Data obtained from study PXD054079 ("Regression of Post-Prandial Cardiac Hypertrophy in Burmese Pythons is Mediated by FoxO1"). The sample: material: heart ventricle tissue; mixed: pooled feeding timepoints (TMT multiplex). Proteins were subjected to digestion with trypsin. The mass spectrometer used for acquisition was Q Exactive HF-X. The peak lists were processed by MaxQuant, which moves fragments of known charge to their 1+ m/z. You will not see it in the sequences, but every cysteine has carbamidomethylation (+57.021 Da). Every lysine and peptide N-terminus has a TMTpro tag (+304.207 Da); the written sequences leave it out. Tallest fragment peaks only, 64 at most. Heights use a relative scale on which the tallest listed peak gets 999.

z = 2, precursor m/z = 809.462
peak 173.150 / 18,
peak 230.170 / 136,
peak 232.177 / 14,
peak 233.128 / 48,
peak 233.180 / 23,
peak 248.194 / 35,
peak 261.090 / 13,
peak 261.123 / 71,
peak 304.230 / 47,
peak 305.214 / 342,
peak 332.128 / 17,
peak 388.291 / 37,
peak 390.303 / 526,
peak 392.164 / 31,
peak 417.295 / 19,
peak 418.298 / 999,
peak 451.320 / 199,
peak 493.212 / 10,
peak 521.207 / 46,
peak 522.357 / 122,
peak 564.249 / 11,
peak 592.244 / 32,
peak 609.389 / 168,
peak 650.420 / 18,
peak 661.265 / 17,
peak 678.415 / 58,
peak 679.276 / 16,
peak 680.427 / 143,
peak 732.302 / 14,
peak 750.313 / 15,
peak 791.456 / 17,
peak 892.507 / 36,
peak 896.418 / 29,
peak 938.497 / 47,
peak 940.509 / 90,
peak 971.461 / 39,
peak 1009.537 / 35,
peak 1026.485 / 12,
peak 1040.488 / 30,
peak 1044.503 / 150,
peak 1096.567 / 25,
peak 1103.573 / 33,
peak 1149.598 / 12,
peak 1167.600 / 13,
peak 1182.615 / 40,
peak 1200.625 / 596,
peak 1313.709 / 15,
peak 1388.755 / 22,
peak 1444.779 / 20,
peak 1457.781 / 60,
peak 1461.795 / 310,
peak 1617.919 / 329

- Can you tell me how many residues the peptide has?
  The peptide has 9 residues.

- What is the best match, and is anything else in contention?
  IPYMEASAK
Reliability: 99%

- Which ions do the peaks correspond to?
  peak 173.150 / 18 ?,
peak 230.170 / 136 ?,
peak 232.177 / 14 ?,
peak 233.128 / 48 int(PY-CO),
peak 233.180 / 23 ?,
peak 248.194 / 35 ?,
peak 261.090 / 13 int(ME),
peak 261.123 / 71 int(PY),
peak 304.230 / 47 ?,
peak 305.214 / 342 whole tag,
peak 332.128 / 17 int(MEA),
peak 388.291 / 37 ?,
peak 390.303 / 526 a1,
peak 392.164 / 31 int(PYM),
peak 417.295 / 19 ?,
peak 418.298 / 999 b1,
peak 451.320 / 199 y1,
peak 493.212 / 10 ?,
peak 521.207 / 46 int(PYME),
peak 522.357 / 122 y2,
peak 564.249 / 11 ?,
peak 592.244 / 32 int(PYMEA),
peak 609.389 / 168 y3,
peak 650.420 / 18 a3,
peak 661.265 / 17 ?,
peak 678.415 / 58 b3,
peak 679.276 / 16 int(PYMEAS),
peak 680.427 / 143 y4,
peak 732.302 / 14 ?,
peak 750.313 / 15 ?,
peak 791.456 / 17 ?,
peak 892.507 / 36 ?,
peak 896.418 / 29 ?,
peak 938.497 / 47 b5,
peak 940.509 / 90 y6,
peak 971.461 / 39 ?,
peak 1009.537 / 35 b6,
peak 1026.485 / 12 ?,
peak 1040.488 / 30 ?,
peak 1044.503 / 150 ?,
peak 1096.567 / 25 b7,
peak 1103.573 / 33 y7,
peak 1149.598 / 12 b8-H2O,
peak 1167.600 / 13 b8,
peak 1182.615 / 40 y8-H2O,
peak 1200.625 / 596 y8,
peak 1313.709 / 15 ?,
peak 1388.755 / 22 ?,
peak 1444.779 / 20 ?,
peak 1457.781 / 60 ?,
peak 1461.795 / 310 ?,
peak 1617.919 / 329 prec